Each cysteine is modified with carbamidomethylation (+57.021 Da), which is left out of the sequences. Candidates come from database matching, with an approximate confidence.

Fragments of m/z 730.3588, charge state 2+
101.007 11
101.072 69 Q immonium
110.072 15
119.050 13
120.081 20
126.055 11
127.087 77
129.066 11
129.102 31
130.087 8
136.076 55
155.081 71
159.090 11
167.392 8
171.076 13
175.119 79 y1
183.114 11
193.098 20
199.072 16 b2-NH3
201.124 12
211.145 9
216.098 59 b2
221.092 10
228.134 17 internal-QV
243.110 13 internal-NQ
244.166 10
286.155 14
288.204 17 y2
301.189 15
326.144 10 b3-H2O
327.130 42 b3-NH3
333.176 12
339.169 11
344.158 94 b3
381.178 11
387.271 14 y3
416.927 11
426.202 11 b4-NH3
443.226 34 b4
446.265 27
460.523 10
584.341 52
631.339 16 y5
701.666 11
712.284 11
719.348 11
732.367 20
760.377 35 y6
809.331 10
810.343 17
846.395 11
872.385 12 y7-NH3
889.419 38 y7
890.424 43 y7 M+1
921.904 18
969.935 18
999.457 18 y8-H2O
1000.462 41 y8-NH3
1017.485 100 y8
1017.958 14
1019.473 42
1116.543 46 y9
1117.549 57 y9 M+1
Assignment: TNQVQEEN(+0.98)EVLR
Match confidence: high, 99%
PTMs: deamidation on N8 | Calculated monoisotopic mass: 1458.6951 Da | Observed mass: 1458.703 Da | Order not shown by the fragments: T1-N2, N8-E9

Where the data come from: organism=Homo sapiens. Sample conditions: method: Q Exactive, LC-MS/MS. The digesting enzyme was trypsin. The fragments were produced by HCD.